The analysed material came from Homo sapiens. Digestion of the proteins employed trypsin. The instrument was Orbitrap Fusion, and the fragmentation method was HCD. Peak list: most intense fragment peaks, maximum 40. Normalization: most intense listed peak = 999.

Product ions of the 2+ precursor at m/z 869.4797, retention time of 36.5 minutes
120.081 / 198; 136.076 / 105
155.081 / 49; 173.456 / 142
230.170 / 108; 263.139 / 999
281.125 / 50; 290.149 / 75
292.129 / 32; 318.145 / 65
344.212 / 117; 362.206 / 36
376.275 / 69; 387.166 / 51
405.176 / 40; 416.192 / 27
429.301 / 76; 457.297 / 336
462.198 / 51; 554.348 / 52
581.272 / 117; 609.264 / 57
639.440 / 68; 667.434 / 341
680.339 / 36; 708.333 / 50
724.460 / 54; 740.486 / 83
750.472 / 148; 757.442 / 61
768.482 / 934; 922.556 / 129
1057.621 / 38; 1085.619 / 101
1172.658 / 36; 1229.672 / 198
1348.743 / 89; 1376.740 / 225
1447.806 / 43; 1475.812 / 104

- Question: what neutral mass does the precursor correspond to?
  Subtract 1.00728 from the m/z and multiply the result by 2: 1736.945 Da.

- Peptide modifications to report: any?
  Yes. Modification list: a TMT 6/10/11-plex tag on the N-terminus.

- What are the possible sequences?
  {"(+229.16)-NLPITPGYSGFVPF": "90%"}

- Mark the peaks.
  m/z 120.081: imm. F
m/z 136.076: imm. Y
m/z 155.081: int PG
m/z 230.170: whole tag
m/z 263.139: y(2)
m/z 292.129: int SGF
m/z 318.145: int PGY
m/z 344.212: b(1)
m/z 362.206: y(3)
m/z 405.176: int PGYS
m/z 429.301: a(2)
m/z 457.297: b(2)
m/z 462.198: int PGYSG
m/z 554.348: b(3)
m/z 609.264: int PGYSGF
m/z 639.440: a(4)
m/z 667.434: b(4)
m/z 740.486: a(5)
m/z 750.472: b(5)-18
m/z 768.482: b(5)
m/z 922.556: b(7)
m/z 1057.621: a(8)
m/z 1085.619: b(8)
m/z 1172.658: b(9)
m/z 1229.672: b(10)
m/z 1348.743: a(11)
m/z 1376.740: b(11)
m/z 1447.806: a(12)
m/z 1475.812: b(12)

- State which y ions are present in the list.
  y2 and y3.

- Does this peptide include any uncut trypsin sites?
  None.

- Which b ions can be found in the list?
  b1, b2, b3, b4, b5, b7, b8, b9, b10, b11 and b12.

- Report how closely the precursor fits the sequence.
  By calculation the m/z is 869.4743, which means an error of +6.2 ppm.